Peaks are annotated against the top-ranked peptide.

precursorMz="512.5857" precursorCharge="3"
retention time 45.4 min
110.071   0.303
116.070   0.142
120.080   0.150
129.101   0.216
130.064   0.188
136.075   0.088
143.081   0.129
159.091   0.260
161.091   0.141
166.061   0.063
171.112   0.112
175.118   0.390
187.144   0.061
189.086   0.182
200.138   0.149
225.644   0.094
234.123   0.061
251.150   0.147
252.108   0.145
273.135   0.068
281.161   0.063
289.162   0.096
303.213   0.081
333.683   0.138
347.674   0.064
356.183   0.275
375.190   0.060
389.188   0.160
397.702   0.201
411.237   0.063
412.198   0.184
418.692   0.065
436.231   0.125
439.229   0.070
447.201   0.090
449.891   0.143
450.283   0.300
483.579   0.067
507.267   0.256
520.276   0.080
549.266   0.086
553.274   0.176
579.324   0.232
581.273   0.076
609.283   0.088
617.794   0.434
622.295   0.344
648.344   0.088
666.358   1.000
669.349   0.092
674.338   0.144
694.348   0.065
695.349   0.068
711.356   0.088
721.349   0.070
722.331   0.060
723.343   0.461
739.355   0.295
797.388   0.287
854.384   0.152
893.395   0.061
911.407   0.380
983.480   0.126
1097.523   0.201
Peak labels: 175.12 (y1 +R), 303.21 (y2 +K), 450.28 (y3 +F), 225.64 (y3^2), 579.32 (y4 +E), 666.36 (y5 +S), 333.68 (y5^2), 797.39 (y6 +M), 983.48 (y7 +W), 1097.52 (y8 +N), 549.27 (y8^2), 617.79 (y9^2 +H), 412.20 (y9^3), 674.34 (y10^2 +L), 449.89 (y10^3), 483.58 (y11^3 +T), 189.09 (b2 +ST), 439.23 (b4 +LH), 553.27 (b5 +N), 739.36 (b6 +W), 281.16 (y4-H2O^2), 648.34 (y5-H2O), 609.28 (y9-NH3^2), 721.35 (b6-H2O), 722.33 (b6-NH3), 161.09 (a2), 411.24 (a4), 711.36 (a6), 251.15 (int. LH), 252.11 (int. HN), 110.07 (immonium H), 120.08 (immonium F), 159.09 (immonium W)
Rank 1: STLHNWMSEFKR, 0.99
Monoisotopic mass: 1534.7351 Da
Precursor error: +0.1 ppm
Share of listed intensity explained: 59%
Bond coverage: 11 of 11
Protein match: SWI/SNF-related matrix-associated actin-dependent regulator of chromatin subfamily A member 5 (SMARCA5, O60264)
Observed mass: 1534.735 Da
Residues whose order the peaks leave open: none

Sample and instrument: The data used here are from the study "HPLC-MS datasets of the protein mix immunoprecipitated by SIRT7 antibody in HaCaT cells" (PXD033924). organism=Homo sapiens. Conditions of this sample: strain: HaCaT; material: keratinocyte cell lysate; medium: DMEM with 10% fetal bovine serum. The digest was prepared with trypsin. The spectra come from Orbitrap Fusion, and fragmentation was by HCD.